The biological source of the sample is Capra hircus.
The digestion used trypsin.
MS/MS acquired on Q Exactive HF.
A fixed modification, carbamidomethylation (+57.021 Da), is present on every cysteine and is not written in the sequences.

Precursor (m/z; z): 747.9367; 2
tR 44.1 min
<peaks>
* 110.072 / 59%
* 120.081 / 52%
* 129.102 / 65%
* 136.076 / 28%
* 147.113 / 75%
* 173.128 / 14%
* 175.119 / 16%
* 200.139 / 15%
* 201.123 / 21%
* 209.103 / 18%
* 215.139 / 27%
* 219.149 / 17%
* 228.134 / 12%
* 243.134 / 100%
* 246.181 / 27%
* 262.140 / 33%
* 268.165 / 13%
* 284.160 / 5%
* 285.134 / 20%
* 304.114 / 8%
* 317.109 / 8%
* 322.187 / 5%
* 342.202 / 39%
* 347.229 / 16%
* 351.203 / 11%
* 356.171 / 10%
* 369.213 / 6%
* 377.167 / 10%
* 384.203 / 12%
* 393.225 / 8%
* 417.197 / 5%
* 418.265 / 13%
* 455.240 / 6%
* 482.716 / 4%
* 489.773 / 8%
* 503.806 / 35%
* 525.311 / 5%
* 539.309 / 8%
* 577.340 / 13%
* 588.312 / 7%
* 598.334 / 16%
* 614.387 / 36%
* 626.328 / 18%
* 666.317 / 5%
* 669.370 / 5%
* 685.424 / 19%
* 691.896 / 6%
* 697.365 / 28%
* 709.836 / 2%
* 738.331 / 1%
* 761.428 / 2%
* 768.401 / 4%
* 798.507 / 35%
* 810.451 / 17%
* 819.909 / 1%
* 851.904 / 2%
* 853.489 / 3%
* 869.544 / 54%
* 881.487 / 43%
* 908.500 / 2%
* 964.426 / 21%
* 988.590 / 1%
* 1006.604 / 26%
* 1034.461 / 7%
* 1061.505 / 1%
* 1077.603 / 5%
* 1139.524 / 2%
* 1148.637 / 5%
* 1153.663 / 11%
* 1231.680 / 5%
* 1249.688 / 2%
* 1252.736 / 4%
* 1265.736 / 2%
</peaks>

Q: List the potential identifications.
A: IEVFHALAPVATVK
Match confidence: 99%

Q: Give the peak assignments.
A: y(1) at 147.113 | y(2) at 246.181 | y(3) at 347.229 | y(4) at 418.265 | y(6) at 614.387 | y(7) at 685.424 | y(8) at 798.507 | y(9) at 869.544 | y(10) at 1006.604 | y(10)++ at 503.806 | y(11) at 1153.663 | y(11)++ at 577.340 | y(12) at 1252.736 | b(2) at 243.134 | b(3) at 342.202 | b(5) at 626.328 | b(6) at 697.365 | b(7) at 810.451 | b(8) at 881.487 | b(9)++ at 489.773 | b(10) at 1077.603 | b(10)++ at 539.309 | b(11) at 1148.637 | b(12) at 1249.688 | y(1)-H2O at 129.102 | y(10)-H2O at 988.590 | b(12)-H2O at 1231.680 | a(2) at 215.139 | a(5) at 598.334 | a(6) at 669.370 | a(8) at 853.489 | int TV-CO at 173.128 | int TV at 201.123 | int HA at 209.103 | int APV at 268.165 | int FH at 285.134 | int HAL at 322.187 | int FHA at 356.171 | int PVAT at 369.213 | int VFH at 384.203 | int HALA at 393.225 | int VFHA at 455.240 | immonium H at 110.072 | immonium F at 120.081

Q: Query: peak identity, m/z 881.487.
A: The peak at m/z 881.487 is assigned to b(8), which represents the first 8 residues (IEVFHALA), charge 1+.

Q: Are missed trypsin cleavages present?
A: No site was missed.

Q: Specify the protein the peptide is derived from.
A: Lipase (LOC108634714, A0A452DKW6), residues 191 to 204; it is shared, with other genes numbering 4.